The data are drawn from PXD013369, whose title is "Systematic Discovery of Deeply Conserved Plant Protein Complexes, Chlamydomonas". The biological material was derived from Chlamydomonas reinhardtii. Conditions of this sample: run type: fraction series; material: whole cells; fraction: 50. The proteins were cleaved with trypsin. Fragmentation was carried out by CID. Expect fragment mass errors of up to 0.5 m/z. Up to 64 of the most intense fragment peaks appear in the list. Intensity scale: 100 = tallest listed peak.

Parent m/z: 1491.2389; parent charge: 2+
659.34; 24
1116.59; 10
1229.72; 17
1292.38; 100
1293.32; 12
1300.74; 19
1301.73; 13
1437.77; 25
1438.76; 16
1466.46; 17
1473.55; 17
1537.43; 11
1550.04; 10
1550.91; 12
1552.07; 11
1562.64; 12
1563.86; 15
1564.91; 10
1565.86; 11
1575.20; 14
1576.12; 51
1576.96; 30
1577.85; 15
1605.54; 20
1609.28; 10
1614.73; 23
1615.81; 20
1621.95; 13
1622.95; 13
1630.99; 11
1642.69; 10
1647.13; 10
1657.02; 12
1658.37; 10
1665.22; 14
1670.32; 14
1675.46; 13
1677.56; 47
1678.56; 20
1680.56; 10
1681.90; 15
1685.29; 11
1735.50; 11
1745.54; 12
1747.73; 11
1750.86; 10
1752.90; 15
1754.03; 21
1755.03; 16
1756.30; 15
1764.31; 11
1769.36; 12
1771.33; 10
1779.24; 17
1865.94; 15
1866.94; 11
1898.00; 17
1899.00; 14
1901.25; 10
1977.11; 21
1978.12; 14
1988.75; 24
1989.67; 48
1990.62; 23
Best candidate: GWGIVEFESPEEALHAIQTLN[+0.9840]GAELGGR (80%)
Neutral mass: 2980.463 Da
Peak labels:
- 659.34: y7
- 1116.59: y11
- 1229.72: y12
- 1300.74: y13
- 1301.73: y13 iso1
- 1437.77: y14
- 1438.76: y14 iso1
- 1550.91: y15
- 1552.07: y15 iso1
- 1621.95: y16
- 1622.95: y16 iso1
- 1681.90: b15
- 1750.86: y17
- 1752.90: b16
- 1865.94: b17
- 1866.94: b17 iso1
- 1977.11: y19
- 1978.12: y19 iso1